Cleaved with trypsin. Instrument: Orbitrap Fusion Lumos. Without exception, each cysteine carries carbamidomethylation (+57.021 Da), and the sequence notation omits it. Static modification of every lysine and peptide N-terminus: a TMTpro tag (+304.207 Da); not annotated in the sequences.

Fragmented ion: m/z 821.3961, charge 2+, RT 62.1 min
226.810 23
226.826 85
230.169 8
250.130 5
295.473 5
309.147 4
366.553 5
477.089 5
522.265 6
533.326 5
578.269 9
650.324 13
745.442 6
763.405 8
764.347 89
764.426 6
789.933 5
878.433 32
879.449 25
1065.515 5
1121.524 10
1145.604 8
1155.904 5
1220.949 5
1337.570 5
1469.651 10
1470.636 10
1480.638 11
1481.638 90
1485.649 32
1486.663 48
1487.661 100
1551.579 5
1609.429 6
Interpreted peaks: 522.265 = b2; 578.269 = y5; 650.324 = b4; 763.405 = b5; 764.347 = y6; 878.433 = b6; 1121.524 = b8
Top hit: GCGALDWGMQSR
Est. probability: 0.99
Modified residues: only the fixed ones; Formula: C62[13C]7H109N19[15N]2O21S2; Calculated monoisotopic mass: 1640.7724 Da; Precursor error: +3.2 ppm; Cleavages seen: 6 of 11; Order taken from the database: G1-C2, G3-A4, M9-R12